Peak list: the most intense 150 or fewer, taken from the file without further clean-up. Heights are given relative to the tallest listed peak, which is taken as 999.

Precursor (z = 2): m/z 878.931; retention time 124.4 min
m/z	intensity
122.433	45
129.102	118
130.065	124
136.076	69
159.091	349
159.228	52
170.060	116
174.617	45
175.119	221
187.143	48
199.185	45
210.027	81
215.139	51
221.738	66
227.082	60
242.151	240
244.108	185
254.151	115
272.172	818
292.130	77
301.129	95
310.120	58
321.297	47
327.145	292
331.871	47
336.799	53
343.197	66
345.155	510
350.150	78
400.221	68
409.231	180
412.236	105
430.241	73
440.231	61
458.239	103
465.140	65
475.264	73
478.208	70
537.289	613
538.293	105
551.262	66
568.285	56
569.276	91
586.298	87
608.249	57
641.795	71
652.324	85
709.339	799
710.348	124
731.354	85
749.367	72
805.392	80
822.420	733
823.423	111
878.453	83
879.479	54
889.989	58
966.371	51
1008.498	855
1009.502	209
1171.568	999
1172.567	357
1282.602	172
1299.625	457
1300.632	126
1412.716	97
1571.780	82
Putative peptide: WGTLQYWLGDQHPR
Match confidence: secure, 99%
Modifications: none | Backbone bonds with an ion: 12 of 13 | Protein match: Uncharacterized protein (LtaPh_2706400, A0A640KK59) | Position in protein: 130-143 | Taxon: Leishmania tarentolae | Precursor neutral mass: 1755.847 Da | Stretches of unproven order: W1-G2
Matched peaks: 136.076: immonium Y; 159.091: immonium W; 175.119: y1; 187.143: int. TL-CO; 215.139: int. TL; 242.151: int. LQ; 244.108: b2; 272.172: y2; 292.130: int. QY; 327.145: b3-H2O; 343.197: int. TLQ; 345.155: b3; 350.150: int. YW; 400.221: int. GTLQ; 409.231: y3; 440.231: b4-H2O; 458.239: b4; 478.208: int. QYW; 537.289: y4; 538.293: y4 M+1; 568.285: b5-H2O; 569.276: b5-NH3; 586.298: b5; 652.324: y5; 709.339: y6; 710.348: y6 M+1; 731.354: b6-H2O; 749.367: b6; 805.392: y7-NH3; 822.420: y7; 823.423: y7 M+1; 1008.498: y8; 1009.502: y8 M+1; 1171.568: y9; 1172.567: y9 M+1; 1282.602: y10-NH3; 1299.625: y10; 1300.632: y10 M+1; 1412.716: y11

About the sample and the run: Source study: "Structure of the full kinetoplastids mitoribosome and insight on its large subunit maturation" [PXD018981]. The study's record names Leishmania tarentolae and Trypanosoma cruzi cruzi. The digesting enzyme was trypsin. The data come from Q Exactive.